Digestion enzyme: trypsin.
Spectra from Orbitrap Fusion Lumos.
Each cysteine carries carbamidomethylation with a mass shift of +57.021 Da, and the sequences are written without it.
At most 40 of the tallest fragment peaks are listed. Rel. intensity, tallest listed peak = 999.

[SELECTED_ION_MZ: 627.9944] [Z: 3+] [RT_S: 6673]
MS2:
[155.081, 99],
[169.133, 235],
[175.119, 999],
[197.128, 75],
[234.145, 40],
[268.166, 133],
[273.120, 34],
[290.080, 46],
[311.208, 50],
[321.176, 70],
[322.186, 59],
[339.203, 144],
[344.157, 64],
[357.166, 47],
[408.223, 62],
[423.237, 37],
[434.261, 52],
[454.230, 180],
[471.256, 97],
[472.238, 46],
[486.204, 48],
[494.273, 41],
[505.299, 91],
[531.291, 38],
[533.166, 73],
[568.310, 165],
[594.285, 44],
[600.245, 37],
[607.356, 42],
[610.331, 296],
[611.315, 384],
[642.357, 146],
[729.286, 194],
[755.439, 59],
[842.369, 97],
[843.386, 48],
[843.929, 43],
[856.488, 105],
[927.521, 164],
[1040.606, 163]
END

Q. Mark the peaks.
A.
234.145 → y2+
321.176 → y3+
434.261 → y4+
505.299 → y5+
642.357 → y6+
755.439 → y7+
856.488 → y8+
927.521 → y9+
1040.606 → y10+
197.128 → b2+
486.204 → b4+
600.245 → b5+
729.286 → b6+
842.369 → b7+
169.133 → a2+
322.186 → int. LHA
423.237 → int. ATLH
533.166 → int. CENE

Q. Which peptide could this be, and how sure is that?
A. PVCENEILATLHAISSK
Confidence: 99%

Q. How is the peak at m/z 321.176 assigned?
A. m/z 321.176 is assigned as y3+, that is, the last 3 residues (SSK), charge 1+.

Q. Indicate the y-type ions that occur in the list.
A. y2, y3, y4, y5, y6, y7, y8, y9 and y10.

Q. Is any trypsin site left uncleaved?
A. No missed cleavages.

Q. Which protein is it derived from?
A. Glycine dehydrogenase (decarboxylating), mitochondrial (GLDC, P23378), residues 110 to 126.